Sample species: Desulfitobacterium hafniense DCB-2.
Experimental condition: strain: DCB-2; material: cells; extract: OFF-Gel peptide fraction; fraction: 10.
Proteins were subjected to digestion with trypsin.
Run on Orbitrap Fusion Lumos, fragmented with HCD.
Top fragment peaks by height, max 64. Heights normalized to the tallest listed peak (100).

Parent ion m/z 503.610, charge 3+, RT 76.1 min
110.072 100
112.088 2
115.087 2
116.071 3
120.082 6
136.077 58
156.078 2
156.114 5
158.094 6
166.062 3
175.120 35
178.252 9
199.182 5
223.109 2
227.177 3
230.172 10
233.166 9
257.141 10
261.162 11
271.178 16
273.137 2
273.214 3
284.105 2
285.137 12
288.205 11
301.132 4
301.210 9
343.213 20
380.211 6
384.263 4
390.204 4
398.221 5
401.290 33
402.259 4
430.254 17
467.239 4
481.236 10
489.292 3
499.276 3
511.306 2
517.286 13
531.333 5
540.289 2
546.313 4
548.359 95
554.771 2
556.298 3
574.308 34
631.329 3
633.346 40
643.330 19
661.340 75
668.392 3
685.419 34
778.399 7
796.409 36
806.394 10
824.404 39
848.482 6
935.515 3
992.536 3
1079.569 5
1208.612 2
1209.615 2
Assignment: [+229.1629]-AESGSYHFLIR
ID confidence: secure
Could also be: none found
Formula: C66[13C]4H106N17[15N]O19
Explained intensity: 94%
Backbone bonds with an ion: 10 of 10
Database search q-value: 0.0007
Source protein: Succinate dehydrogenase (Or fumarate reductase) cytochrome b subunit, b558 family (Dhaf_0743, B8FW21)
Species: Desulfitobacterium hafniense
Residues the ladder does not order: none
Matched peaks: y1 (175.120) | y2 (288.205) | y3 (401.290) | y4 (548.359) | y5 (685.419) | y5^2+ (343.213) | y6 (848.482) | y7 (935.515) | y8 (992.536) | y9 (1079.569) | y9^2+ (540.289) | y10 (1208.612) | b1 (301.210) | b2 (430.254) | b3 (517.286) | b4 (574.308) | b5 (661.340) | b6 (824.404) | b7^2+ (481.236) | b8^2+ (554.771) | y1-NH3 (158.094) | y2-NH3 (271.178) | y3-NH3 (384.263) | y4-NH3 (531.333) | y5-NH3 (668.392) | b3-H2O (499.276) | b4-H2O (556.298) | b5-H2O (643.330) | b6-H2O (806.394) | a1 (273.214) | a2 (402.259) | a3 (489.292) | a4 (546.313) | a5 (633.346) | a6 (796.409) | internal LI-CO (199.182) | internal LI (227.177) | internal FL-CO (233.166) | internal HF-CO (257.141) | internal FL (261.162) | internal YH-CO (273.137) | internal HF (285.137) | internal YH (301.132) | internal HFL (398.221) | internal HFLI (511.306) | immonium H (110.072) | immonium R-NH3 (112.088) | immonium F (120.082) | immonium Y (136.077) | whole tag (230.172) | y10 13C (1209.615)